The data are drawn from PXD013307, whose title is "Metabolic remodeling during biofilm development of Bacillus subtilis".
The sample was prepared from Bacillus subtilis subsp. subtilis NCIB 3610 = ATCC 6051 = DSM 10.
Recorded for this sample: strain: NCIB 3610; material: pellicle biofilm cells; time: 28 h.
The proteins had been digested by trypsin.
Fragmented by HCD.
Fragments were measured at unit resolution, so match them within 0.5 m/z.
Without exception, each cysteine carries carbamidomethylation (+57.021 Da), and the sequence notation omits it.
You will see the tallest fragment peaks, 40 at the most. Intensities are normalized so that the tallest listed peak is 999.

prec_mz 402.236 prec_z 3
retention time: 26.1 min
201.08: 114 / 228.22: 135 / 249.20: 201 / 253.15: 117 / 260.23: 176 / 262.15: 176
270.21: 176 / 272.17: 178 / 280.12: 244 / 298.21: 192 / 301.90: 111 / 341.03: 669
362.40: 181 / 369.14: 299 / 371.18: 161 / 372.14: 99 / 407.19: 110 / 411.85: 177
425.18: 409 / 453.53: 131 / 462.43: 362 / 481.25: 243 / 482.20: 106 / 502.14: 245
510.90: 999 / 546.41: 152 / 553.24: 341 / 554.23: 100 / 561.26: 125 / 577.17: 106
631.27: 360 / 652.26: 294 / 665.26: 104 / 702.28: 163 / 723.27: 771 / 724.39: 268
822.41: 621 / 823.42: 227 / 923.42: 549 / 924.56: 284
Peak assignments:
- y2 +DK, 262.15
- y3 +Y, 425.18
- y4 +K, 553.24
- y6 +AV, 723.27
- y6^2+, 362.40
- y7 +V, 822.41
- y7^2+, 411.85
- y8 +T, 923.42
- y8^2+, 462.43
- y9^2+ +P, 510.90
- y9^3+, 341.03
- y10^2+ +A, 546.41
- y5 or b7, 652.26
- y4 M+1, 554.23
- y6 M+1, 724.39
- y7 M+1, 823.42
- y8 M+1, 924.56
Leading candidate: IAPTVAVKYDK
Conf.: 99%
Alternatives: -
Chemical formula: C56H93N13O16
Monoisotopic mass: 1203.6863 Da
Residues whose order the peaks leave open: A6-V7, D10-K11